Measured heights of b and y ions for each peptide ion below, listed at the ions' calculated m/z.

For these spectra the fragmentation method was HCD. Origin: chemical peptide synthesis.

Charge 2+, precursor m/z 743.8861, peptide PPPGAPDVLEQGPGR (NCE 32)
(195.113,5) b2
(386.215,2) y4
(420.224,4) b5
(514.273,4) y5
(534.278,5) y10²⁺
(569.796,1) y11²⁺
(643.316,3) y6
(646.833,21) y13²⁺
(695.360,100) y14²⁺
(756.400,4) y7
(855.468,8) y8
(970.495,2) y9
(1067.548,24) y10
(1138.585,2) y11
(1195.607,7) y12
(1292.659,34) y13
(1389.712,4) y14

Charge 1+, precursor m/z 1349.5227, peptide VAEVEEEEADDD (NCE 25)
(171.113,4) b2
(300.155,30) b3
(399.224,23) b4
(435.136,8) y4
(528.266,33) b5
(564.178,13) y5
(657.309,55) b6
(693.221,13) y6
(786.352,100) b7
(822.264,27) y7
(915.394,83) b8
(951.306,18) y8
(986.431,75) b9
(1050.375,7) y9
(1101.458,46) b10
(1216.485,33) b11

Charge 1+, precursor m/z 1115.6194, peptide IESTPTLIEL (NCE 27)
(243.134,14) b2
(261.145,3) y2
(330.166,2) b3
(374.229,3) y3
(431.214,6) b4
(487.313,3) y4
(528.266,2) b5
(629.314,16) b6
(685.413,100) y6
(742.398,34) b7
(786.461,8) y7
(855.482,21) b8
(873.493,2) y8
(984.525,10) b9

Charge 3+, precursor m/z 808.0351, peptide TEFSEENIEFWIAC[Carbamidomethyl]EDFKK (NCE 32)
(147.113,8) y1
(231.098,100) b2
(275.208,9) y2
(378.166,9) b3
(422.276,12) y3
(465.198,3) b4
(505.752,3) y8²⁺
(537.303,10) y4
(598.792,2) y9²⁺
(666.346,8) y5
(672.326,5) y10²⁺
(736.848,5) y11²⁺
(826.376,23) y6
(837.326,4) b7
(850.411,9) y13²⁺
(897.413,69) y7
(914.932,3) y14²⁺
(950.410,4) b8
(979.454,5) y15²⁺
(1010.498,41) y8
(1022.970,12) y16²⁺
(1079.453,3) b9
(1096.504,7) y17²⁺
(1161.025,2) y18²⁺
(1196.577,35) y9
(1343.645,26) y10
(1472.688,28) y11
(1585.772,6) y12
(1699.815,3) y13

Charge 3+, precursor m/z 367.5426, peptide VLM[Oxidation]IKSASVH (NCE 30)
(156.077,100) y1
(213.160,5) b2
(255.145,8) y2
(314.674,5) y6²⁺
(342.177,7) y3
(360.195,3) b3
(371.216,4) y7²⁺
(413.214,9) y4
(444.734,29) y8²⁺
(473.279,11) b4
(500.246,32) y5
(501.276,32) y9²⁺
(628.341,21) y6
(741.425,18) y7
(846.475,2) b8

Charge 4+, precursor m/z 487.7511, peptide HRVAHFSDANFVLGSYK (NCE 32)
(147.113,9) y1
(284.160,4) y5²⁺
(294.167,1) b2
(301.169,5) b5²⁺
(310.176,10) y2
(317.491,3) b8³⁺
(374.704,4) b6²⁺
(397.208,8) y3
(418.220,5) b7²⁺
(454.230,32) y4
(464.273,3) b4
(475.733,34) b8²⁺
(511.252,26) b9²⁺
(567.314,60) y5
(568.273,100) b10²⁺
(601.332,9) b5
(641.807,35) b11²⁺
(666.382,11) y6
(748.400,4) b6
(1135.539,1) b10